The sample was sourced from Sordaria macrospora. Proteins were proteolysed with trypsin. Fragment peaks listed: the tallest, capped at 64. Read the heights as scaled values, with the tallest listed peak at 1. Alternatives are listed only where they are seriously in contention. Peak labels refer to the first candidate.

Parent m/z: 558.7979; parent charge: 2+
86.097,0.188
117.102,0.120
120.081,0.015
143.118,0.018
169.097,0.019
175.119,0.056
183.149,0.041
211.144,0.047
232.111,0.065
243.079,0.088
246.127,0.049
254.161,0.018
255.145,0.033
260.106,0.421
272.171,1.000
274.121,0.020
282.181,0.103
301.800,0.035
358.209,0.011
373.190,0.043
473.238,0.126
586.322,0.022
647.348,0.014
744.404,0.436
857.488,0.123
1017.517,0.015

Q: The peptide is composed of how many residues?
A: 9 amino acid residues.

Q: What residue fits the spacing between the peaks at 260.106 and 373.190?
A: The spacing comes out at 113.084. That corresponds to leucine or isoleucine (L/I), residue mass 113.084.

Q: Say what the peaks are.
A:
- immonium L/I, 86.10
- immonium F, 120.08
- y1+, 175.12
- internal LP-CO, 183.15
- internal LP, 211.14
- a2+, 232.11
- internal C(cam)L-CO, 246.13
- y2-H2O+, 254.16
- y2-NH3+, 255.15
- b2+, 260.11
- y2+, 272.17
- internal C(cam)L, 274.12
- internal PLF, 358.21
- b3+, 373.19
- internal PLFD, 473.24
- y5+, 647.35
- y6+, 744.40
- y7+, 857.49
- y8+, 1017.52

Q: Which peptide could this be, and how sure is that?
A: VC(cam)LPLFDPR (secure)

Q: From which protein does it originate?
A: Ankyrin repeat protein nuc-2 (SMACR_06722, A0A8S8ZSB0), residues 683 to 691.

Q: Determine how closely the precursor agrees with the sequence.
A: The error is +1.3 ppm relative to the theoretical m/z of 558.7972.

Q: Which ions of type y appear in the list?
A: y1, y2, y5, y6, y7 and y8.

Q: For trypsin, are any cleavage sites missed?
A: No missed sites.